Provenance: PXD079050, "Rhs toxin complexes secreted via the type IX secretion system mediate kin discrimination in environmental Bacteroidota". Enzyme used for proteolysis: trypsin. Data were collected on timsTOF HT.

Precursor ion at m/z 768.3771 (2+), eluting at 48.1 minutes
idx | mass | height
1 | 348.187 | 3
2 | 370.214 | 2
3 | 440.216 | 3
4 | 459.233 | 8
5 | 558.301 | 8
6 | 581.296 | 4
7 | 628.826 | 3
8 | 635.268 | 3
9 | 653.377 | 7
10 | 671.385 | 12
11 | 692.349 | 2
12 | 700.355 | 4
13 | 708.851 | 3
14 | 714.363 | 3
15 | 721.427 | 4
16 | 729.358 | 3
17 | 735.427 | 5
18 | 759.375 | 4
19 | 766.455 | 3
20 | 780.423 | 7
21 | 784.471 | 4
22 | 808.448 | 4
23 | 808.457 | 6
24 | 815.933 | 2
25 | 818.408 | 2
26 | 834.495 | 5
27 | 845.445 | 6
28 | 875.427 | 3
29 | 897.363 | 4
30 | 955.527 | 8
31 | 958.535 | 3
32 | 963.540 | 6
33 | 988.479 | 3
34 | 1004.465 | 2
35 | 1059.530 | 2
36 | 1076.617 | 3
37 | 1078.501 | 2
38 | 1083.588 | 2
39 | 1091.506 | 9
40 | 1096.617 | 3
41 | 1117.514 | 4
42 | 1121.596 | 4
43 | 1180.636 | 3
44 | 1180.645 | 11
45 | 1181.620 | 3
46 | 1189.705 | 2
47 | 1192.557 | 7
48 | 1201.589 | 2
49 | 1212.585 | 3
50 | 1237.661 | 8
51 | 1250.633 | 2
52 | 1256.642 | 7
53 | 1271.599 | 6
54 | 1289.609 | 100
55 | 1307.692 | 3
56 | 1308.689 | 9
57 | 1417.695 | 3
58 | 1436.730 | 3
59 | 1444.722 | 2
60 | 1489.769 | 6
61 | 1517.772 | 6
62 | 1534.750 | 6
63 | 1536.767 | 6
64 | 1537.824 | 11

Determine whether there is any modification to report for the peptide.
No reportable modification.

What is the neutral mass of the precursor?
It comes to 1534.740 Da, via (m/z − 1.00728) × 2.

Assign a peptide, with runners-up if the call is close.
FVPTSEGYFDFVK, probability 0.99

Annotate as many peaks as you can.
635.27  PTSEGY internal
759.38  precursor-H2O++
818.41  y(6)
875.43  y(7)
1004.47  y(8)
1091.51  y(9)
1192.56  y(10)
1271.60  y(11)-H2O
1289.61  y(11)

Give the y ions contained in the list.
y6, y7, y8, y9, y10 and y11.